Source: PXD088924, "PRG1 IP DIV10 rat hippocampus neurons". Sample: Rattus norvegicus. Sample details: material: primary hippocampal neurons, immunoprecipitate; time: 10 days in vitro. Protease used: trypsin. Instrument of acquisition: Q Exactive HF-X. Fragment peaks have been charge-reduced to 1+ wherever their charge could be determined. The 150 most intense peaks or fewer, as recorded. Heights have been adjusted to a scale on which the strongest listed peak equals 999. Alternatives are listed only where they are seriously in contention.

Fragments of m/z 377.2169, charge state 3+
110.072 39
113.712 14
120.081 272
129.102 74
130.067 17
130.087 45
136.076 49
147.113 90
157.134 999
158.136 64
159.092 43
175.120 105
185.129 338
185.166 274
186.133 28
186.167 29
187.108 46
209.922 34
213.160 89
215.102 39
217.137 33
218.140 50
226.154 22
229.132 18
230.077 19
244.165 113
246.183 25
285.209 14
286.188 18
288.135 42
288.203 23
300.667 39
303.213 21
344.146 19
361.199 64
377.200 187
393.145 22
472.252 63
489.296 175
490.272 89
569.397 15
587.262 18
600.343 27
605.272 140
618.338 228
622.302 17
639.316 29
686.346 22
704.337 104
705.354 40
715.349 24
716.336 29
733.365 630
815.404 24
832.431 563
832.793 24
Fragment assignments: y1-H2O 129.102 | y1-NH3 130.087 | y1 147.113 | a2 157.134 | a2 13C 158.136 | imm(W) 159.092 | b2 185.129 | IV-CO internal 185.166 | b2 13C 186.133 | IV-CO internal 13C 186.167 | VD-CO internal 187.108 | IV internal 213.160 | VD internal 215.102 | y2-NH3 286.188 | y4-H2O^2+ 300.667 | y2 303.213 | VDE internal 344.146 | y3 489.296 | DEWR internal 587.262 | y4 618.338 | y5-H2O 715.349 | y5-NH3 716.336 | y5 733.365 | y6-NH3 815.404 | y6 832.431
Best hit: LAIVDEWRK
P(correct): 0.99
Other contenders: -
PTMs: none
Calculated mass: 1128.6291 Da
Error: -0.2 ppm
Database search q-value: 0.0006
Source protein: N-acylneuraminate cytidylyltransferase (Cmas, F7F0E0)
Protein positions: 349-357
Organism: Rattus norvegicus
Observed mass: 1128.629 Da